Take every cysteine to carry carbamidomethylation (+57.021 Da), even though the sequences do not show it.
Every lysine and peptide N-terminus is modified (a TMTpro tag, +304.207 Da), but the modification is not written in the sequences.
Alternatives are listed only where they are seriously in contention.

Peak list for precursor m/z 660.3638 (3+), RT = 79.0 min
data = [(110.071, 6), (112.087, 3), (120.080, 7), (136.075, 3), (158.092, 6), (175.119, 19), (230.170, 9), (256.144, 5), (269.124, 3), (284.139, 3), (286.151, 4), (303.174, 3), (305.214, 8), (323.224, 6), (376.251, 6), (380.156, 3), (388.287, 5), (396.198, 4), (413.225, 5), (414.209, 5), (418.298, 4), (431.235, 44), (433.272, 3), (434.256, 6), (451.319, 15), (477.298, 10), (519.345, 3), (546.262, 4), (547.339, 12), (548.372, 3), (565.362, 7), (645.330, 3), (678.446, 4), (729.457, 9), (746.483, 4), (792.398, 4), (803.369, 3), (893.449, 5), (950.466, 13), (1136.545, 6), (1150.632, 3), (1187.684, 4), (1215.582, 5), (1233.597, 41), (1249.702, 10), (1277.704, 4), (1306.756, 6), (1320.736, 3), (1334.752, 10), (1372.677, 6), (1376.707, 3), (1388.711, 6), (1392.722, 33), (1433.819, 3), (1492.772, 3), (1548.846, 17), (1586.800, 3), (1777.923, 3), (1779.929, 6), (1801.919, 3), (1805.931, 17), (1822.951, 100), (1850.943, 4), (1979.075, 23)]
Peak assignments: 175.119 y1, 303.174 y2, 431.235 y3, 546.262 y4, 645.330 y5, 792.398 y6, 893.449 y7, 950.466 y8, 1136.545 y9, 1233.597 y10, 376.251 b1, 477.298 b2, 746.483 b4, 1187.684 b8, 1334.752 b9, 1433.819 b10, 1548.846 b11, 158.092 y1-NH3, 286.151 y2-NH3, 413.225 y3-H2O, 414.209 y3-NH3, 1215.582 y10-H2O, 1372.677 y11-NH3, 1586.800 y13-NH3, 729.457 b4-NH3, 1306.756 a9, 1979.075 prec, 256.144 internal PW-CO, 284.139 internal PW, 112.087 imm(R-NH3), 120.080 imm(F), 305.214 whole tag
Suggested sequence: ATIRPWGTFVDQQR, confident
Share of listed intensity explained: 49%; Bond coverage: 12 of 13; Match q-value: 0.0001; Source protein: Prenylated Rab acceptor protein 1 (Rabac1, Q9Z0S9); Protein positions: 40-53; Measured neutral mass: 1978.070 Da; Order not fixed by the main ion series: I3-R4

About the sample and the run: Derived from Mus musculus. Sample details: material: chondrocytes; extract: total protein (unenriched); fraction: 12. Protease: trypsin. Instrument = Orbitrap Fusion Lumos.